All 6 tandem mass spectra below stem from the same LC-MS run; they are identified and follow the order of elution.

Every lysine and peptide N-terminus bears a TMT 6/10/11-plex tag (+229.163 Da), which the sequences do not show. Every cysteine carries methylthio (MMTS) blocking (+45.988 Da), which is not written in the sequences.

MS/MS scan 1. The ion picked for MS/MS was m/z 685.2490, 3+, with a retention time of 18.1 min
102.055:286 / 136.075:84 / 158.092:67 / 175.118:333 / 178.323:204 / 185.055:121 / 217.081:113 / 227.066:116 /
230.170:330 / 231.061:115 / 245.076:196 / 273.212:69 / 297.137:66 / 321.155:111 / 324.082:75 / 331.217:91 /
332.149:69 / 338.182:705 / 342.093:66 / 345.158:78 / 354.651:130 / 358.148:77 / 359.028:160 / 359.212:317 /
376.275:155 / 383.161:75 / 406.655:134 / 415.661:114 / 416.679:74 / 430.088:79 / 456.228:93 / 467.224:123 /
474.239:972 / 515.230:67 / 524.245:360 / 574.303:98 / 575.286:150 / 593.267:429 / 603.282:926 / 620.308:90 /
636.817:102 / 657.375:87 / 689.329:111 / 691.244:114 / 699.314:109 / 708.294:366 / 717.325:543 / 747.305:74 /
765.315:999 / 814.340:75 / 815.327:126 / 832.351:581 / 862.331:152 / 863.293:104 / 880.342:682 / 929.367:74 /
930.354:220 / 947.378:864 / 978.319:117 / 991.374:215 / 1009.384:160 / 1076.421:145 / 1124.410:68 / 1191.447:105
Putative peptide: EDENDDEDGDS[Phospho]GEYR
How sure: high, 99%
Annotated peaks:
102.055:286 (immonium E) / 136.075:84 (immonium Y) / 158.092:67 (y(1)-17) / 175.118:333 (y(1)) / 178.323:204 (none) / 185.055:121 (none) / 217.081:113 (DE-28 internal) / 227.066:116 (DE-18 internal) /
230.170:330 (tag ion) / 231.061:115 (DD internal) / 245.076:196 (DE internal) / 273.212:69 (none) / 297.137:66 (y(5)-98^2) / 321.155:111 (y(2)-17) / 324.082:75 (none) / 331.217:91 (a(1)) /
332.149:69 (none) / 338.182:705 (y(2)) / 342.093:66 (none) / 345.158:78 (none) / 354.651:130 (y(6)-98^2) / 358.148:77 (none) / 359.028:160 (none) / 359.212:317 (b(1)) /
376.275:155 (none) / 383.161:75 (y(7)-98^2) / 406.655:134 (none) / 415.661:114 (none) / 416.679:74 (none) / 430.088:79 (none) / 456.228:93 (b(2)-18) / 467.224:123 (y(3)) /
474.239:972 (b(2)) / 515.230:67 (none) / 524.245:360 (y(4)) / 574.303:98 (none) / 575.286:150 (a(3)) / 593.267:429 (y(5)-98) / 603.282:926 (b(3)) / 620.308:90 (none) /
636.817:102 (none) / 657.375:87 (none) / 689.329:111 (a(4)) / 691.244:114 (y(5)) / 699.314:109 (b(4)-18) / 708.294:366 (y(6)-98) / 717.325:543 (b(4)) / 747.305:74 (none) /
765.315:999 (y(7)-98) / 814.340:75 (b(5)-18) / 815.327:126 (b(5)-17) / 832.351:581 (b(5)) / 862.331:152 (none) / 863.293:104 (y(7)) / 880.342:682 (y(8)-98) / 929.367:74 (b(6)-18) /
930.354:220 (b(6)-17) / 947.378:864 (b(6)) / 978.319:117 (y(8)) / 991.374:215 (none) / 1009.384:160 (y(9)-98) / 1076.421:145 (b(7)) / 1124.410:68 (y(10)-98) / 1191.447:105 (b(8))

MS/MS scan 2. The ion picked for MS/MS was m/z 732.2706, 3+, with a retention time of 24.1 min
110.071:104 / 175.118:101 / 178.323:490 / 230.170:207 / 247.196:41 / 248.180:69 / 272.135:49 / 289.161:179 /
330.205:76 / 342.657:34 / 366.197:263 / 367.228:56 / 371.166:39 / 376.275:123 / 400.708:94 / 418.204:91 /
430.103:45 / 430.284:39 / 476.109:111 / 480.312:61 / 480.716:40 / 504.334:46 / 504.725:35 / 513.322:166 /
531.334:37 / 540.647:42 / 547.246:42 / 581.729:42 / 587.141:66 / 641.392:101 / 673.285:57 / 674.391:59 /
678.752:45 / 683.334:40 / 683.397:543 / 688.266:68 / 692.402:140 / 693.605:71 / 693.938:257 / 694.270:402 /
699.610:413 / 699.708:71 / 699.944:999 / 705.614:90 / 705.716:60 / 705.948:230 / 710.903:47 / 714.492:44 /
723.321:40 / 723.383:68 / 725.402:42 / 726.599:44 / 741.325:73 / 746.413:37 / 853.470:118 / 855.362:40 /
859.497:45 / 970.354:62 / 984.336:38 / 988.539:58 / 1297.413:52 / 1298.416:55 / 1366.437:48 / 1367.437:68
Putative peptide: ERTDS[Phospho]SCGCNGHEENR
How sure: high, 98%
Annotated peaks:
110.071:104 (immonium H) / 175.118:101 (y(1)) / 178.323:490 (none) / 230.170:207 (tag ion) / 247.196:41 (none) / 248.180:69 (none) / 272.135:49 (y(2)-17) / 289.161:179 (y(2)) /
330.205:76 (none) / 342.657:34 (y(5)^2) / 366.197:263 (b(4)^2) / 367.228:56 (none) / 371.166:39 (y(6)^2) / 376.275:123 (none) / 400.708:94 (b(5)-98^2) / 418.204:91 (y(3)) /
430.103:45 (none) / 430.284:39 (none) / 476.109:111 (none) / 480.312:61 (none) / 480.716:40 (none) / 504.334:46 (none) / 504.725:35 (none) / 513.322:166 (none) /
531.334:37 (none) / 540.647:42 (none) / 547.246:42 (y(4)) / 581.729:42 (none) / 587.141:66 (none) / 641.392:101 (none) / 673.285:57 (none) / 674.391:59 (none) /
678.752:45 (b(10)-98^2) / 683.334:40 (none) / 683.397:543 (none) / 688.266:68 (none) / 692.402:140 (none) / 693.605:71 (none) / 693.938:257 (none) / 694.270:402 (none) /
699.610:413 (prec-98^3) / 699.708:71 (none) / 699.944:999 (prec-98^3 13C) / 705.614:90 (none) / 705.716:60 (none) / 705.948:230 (none) / 710.903:47 (none) / 714.492:44 (none) /
723.321:40 (y(6)-18) / 723.383:68 (none) / 725.402:42 (none) / 726.599:44 (prec-17^3) / 741.325:73 (y(6)) / 746.413:37 (none) / 853.470:118 (none) / 855.362:40 (y(7)) /
859.497:45 (none) / 970.354:62 (none) / 984.336:38 (none) / 988.539:58 (none) / 1297.413:52 (y(11)) / 1298.416:55 (y(11) 13C) / 1366.437:48 (y(12)-98) / 1367.437:68 (y(12)-98 13C)

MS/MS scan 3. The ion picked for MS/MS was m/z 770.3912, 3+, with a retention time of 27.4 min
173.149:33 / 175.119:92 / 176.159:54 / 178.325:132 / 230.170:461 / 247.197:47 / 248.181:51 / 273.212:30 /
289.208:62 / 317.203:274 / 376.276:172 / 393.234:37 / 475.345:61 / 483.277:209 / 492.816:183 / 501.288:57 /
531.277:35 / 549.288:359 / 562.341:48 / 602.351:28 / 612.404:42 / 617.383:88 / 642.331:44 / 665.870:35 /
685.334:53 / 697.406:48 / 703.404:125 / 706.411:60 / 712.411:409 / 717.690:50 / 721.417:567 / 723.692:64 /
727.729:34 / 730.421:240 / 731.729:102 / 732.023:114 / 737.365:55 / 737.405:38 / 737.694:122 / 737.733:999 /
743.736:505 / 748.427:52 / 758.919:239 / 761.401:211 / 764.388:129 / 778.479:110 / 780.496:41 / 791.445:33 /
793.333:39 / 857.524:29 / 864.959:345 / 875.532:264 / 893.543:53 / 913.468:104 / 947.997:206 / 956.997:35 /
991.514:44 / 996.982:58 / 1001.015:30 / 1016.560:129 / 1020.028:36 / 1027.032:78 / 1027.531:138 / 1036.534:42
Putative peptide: SPS[Phospho]PDSVASRPQSSPGSK
How sure: fairly high, 90%
Annotated peaks:
173.149:33 (none) / 175.119:92 (none) / 176.159:54 (none) / 178.325:132 (none) / 230.170:461 (tag ion) / 247.197:47 (none) / 248.181:51 (none) / 273.212:30 (none) /
289.208:62 (a(1)) / 317.203:274 (b(1)) / 376.276:172 (y(1)) / 393.234:37 (none) / 475.345:61 (none) / 483.277:209 (b(3)-98) / 492.816:183 (none) / 501.288:57 (none) /
531.277:35 (none) / 549.288:359 (none) / 562.341:48 (none) / 602.351:28 (none) / 612.404:42 (none) / 617.383:88 (y(4)) / 642.331:44 (none) / 665.870:35 (y(11)^2) /
685.334:53 (none) / 697.406:48 (none) / 703.404:125 (none) / 706.411:60 (none) / 712.411:409 (none) / 717.690:50 (none) / 721.417:567 (none) / 723.692:64 (none) /
727.729:34 (none) / 730.421:240 (none) / 731.729:102 (none) / 732.023:114 (none) / 737.365:55 (none) / 737.405:38 (none) / 737.694:122 (none) / 737.733:999 (prec-98^3) /
743.736:505 (none) / 748.427:52 (none) / 758.919:239 (y(13)^2) / 761.401:211 (none) / 764.388:129 (prec-18^3) / 778.479:110 (none) / 780.496:41 (none) / 791.445:33 (y(6)) /
793.333:39 (b(5)) / 857.524:29 (none) / 864.959:345 (y(15)^2) / 875.532:264 (none) / 893.543:53 (none) / 913.468:104 (none) / 947.997:206 (y(17)-98^2) / 956.997:35 (none) /
991.514:44 (none) / 996.982:58 (y(17)^2) / 1001.015:30 (none) / 1016.560:129 (y(8)) / 1020.028:36 (none) / 1027.032:78 (none) / 1027.531:138 (none) / 1036.534:42 (none)

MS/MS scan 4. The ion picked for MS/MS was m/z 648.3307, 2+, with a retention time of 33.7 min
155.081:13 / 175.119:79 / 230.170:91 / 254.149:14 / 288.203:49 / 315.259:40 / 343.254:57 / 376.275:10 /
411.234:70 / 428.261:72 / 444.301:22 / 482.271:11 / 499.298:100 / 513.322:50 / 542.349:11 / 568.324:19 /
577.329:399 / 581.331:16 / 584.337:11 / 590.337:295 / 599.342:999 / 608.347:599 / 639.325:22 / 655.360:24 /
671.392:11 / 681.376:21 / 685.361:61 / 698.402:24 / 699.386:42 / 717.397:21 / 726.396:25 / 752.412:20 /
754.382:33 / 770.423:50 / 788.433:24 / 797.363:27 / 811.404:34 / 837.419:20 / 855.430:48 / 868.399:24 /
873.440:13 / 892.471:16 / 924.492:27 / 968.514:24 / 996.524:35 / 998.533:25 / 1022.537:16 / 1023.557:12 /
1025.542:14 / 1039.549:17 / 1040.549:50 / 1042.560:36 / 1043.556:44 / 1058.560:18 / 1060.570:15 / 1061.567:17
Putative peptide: LTS[Phospho]GEAPGVR
How sure: high, 99%
Annotated peaks:
155.081:13 (PG internal) / 175.119:79 (y(1)) / 230.170:91 (tag ion) / 254.149:14 (PGV internal) / 288.203:49 (none) / 315.259:40 (a(1)) / 343.254:57 (b(1)) / 376.275:10 (none) /
411.234:70 (y(4)-17) / 428.261:72 (y(4)) / 444.301:22 (b(2)) / 482.271:11 (y(5)-17) / 499.298:100 (y(5)) / 513.322:50 (b(3)-98) / 542.349:11 (none) / 568.324:19 (none) /
577.329:399 (none) / 581.331:16 (none) / 584.337:11 (none) / 590.337:295 (none) / 599.342:999 (prec-98^2) / 608.347:599 (none) / 639.325:22 (prec-18^2) / 655.360:24 (none) /
671.392:11 (none) / 681.376:21 (none) / 685.361:61 (y(7)) / 698.402:24 (none) / 699.386:42 (b(5)-98) / 717.397:21 (none) / 726.396:25 (none) / 752.412:20 (none) /
754.382:33 (y(8)-98) / 770.423:50 (b(6)-98) / 788.433:24 (none) / 797.363:27 (b(5)) / 811.404:34 (none) / 837.419:20 (none) / 855.430:48 (y(9)-98) / 868.399:24 (b(6)) /
873.440:13 (none) / 892.471:16 (none) / 924.492:27 (b(8)-98) / 968.514:24 (none) / 996.524:35 (none) / 998.533:25 (none) / 1022.537:16 (none) / 1023.557:12 (b(9)-98) /
1025.542:14 (none) / 1039.549:17 (none) / 1040.549:50 (none) / 1042.560:36 (none) / 1043.556:44 (none) / 1058.560:18 (none) / 1060.570:15 (none) / 1061.567:17 (none)

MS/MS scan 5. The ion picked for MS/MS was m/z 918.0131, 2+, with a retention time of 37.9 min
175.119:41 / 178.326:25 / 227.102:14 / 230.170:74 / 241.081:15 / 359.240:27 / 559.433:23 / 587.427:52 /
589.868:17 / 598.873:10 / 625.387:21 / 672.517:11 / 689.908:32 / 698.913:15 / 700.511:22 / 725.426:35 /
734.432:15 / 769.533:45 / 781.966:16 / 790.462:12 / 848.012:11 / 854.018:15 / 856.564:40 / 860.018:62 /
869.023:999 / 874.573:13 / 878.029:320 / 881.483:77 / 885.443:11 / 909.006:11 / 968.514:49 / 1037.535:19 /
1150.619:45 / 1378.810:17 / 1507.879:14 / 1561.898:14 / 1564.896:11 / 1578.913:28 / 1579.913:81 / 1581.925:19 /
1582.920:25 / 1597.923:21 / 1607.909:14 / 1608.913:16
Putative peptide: KLS[Phospho]SPPQAEAIR
How sure: high, 98%
Annotated peaks:
175.119:41 (y(1)) / 178.326:25 (none) / 227.102:14 (none) / 230.170:74 (tag ion) / 241.081:15 (none) / 359.240:27 (y(3)) / 559.433:23 (a(1)) / 587.427:52 (b(1)) /
589.868:17 (b(7)-98^2) / 598.873:10 (none) / 625.387:21 (b(8)-98^2) / 672.517:11 (a(2)) / 689.908:32 (b(9)-98^2) / 698.913:15 (none) / 700.511:22 (b(2)) / 725.426:35 (b(10)-98^2) /
734.432:15 (none) / 769.533:45 (b(3)-98) / 781.966:16 (b(11)-98^2) / 790.462:12 (none) / 848.012:11 (none) / 854.018:15 (none) / 856.564:40 (b(4)-98) / 860.018:62 (none) /
869.023:999 (prec-98^2) / 874.573:13 (none) / 878.029:320 (none) / 881.483:77 (y(8)) / 885.443:11 (none) / 909.006:11 (prec-18^2) / 968.514:49 (y(9)) / 1037.535:19 (y(10)-98) /
1150.619:45 (y(11)-98) / 1378.810:17 (b(9)-98) / 1507.879:14 (none) / 1561.898:14 (none) / 1564.896:11 (none) / 1578.913:28 (none) / 1579.913:81 (none) / 1581.925:19 (none) /
1582.920:25 (none) / 1597.923:21 (none) / 1607.909:14 (none) / 1608.913:16 (none)

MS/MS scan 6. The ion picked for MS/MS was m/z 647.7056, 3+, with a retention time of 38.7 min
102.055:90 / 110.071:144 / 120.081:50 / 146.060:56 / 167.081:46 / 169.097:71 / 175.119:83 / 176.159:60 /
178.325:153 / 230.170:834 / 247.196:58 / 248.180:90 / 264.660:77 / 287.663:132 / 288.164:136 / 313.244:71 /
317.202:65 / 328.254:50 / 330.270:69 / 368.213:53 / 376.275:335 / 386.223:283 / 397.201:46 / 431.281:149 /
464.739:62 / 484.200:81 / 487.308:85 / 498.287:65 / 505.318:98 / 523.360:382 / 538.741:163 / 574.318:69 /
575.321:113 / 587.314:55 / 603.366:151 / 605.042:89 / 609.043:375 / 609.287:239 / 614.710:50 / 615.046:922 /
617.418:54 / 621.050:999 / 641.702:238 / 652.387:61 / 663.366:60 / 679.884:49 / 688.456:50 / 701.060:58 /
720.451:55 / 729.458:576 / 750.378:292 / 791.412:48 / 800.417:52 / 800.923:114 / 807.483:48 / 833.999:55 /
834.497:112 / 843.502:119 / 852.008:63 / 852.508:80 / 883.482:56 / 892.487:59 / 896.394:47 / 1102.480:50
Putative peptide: SS[Phospho]PTVDKAQLK
How sure: high, 98%
Annotated peaks:
102.055:90 (none) / 110.071:144 (none) / 120.081:50 (none) / 146.060:56 (none) / 167.081:46 (none) / 169.097:71 (none) / 175.119:83 (none) / 176.159:60 (none) /
178.325:153 (none) / 230.170:834 (tag ion) / 247.196:58 (none) / 248.180:90 (none) / 264.660:77 (none) / 287.663:132 (none) / 288.164:136 (none) / 313.244:71 (none) /
317.202:65 (b(1)) / 328.254:50 (none) / 330.270:69 (none) / 368.213:53 (none) / 376.275:335 (y(1)) / 386.223:283 (b(2)-98) / 397.201:46 (none) / 431.281:149 (none) /
464.739:62 (none) / 484.200:81 (b(2)) / 487.308:85 (none) / 498.287:65 (none) / 505.318:98 (none) / 523.360:382 (y(5)^2) / 538.741:163 (none) / 574.318:69 (none) /
575.321:113 (none) / 587.314:55 (none) / 603.366:151 (none) / 605.042:89 (none) / 609.043:375 (none) / 609.287:239 (none) / 614.710:50 (none) / 615.046:922 (prec-98^3) /
617.418:54 (y(3)) / 621.050:999 (none) / 641.702:238 (prec-18^3) / 652.387:61 (none) / 663.366:60 (none) / 679.884:49 (none) / 688.456:50 (y(4)) / 701.060:58 (none) /
720.451:55 (y(9)-18^2) / 729.458:576 (y(9)^2) / 750.378:292 (none) / 791.412:48 (none) / 800.417:52 (none) / 800.923:114 (none) / 807.483:48 (none) / 833.999:55 (none) /
834.497:112 (none) / 843.502:119 (none) / 852.008:63 (none) / 852.508:80 (none) / 883.482:56 (none) / 892.487:59 (none) / 896.394:47 (b(6)) / 1102.480:50 (none)

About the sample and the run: In terms of species, the sample is from Mus musculus. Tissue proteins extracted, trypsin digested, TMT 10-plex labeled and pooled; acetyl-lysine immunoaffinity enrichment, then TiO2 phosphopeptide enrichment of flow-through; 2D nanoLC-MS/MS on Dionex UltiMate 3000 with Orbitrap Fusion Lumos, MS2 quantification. Sample details: strain: C57BL/6J; material: quadriceps muscle; extract: TiO2 phosphopeptide enrichment (acetyl-lysine flow-through); sex: female; mixed groups: young, aged, aged + Corylin, pooled reference. The sample was digested using trypsin. Instrument | Orbitrap Fusion Lumos.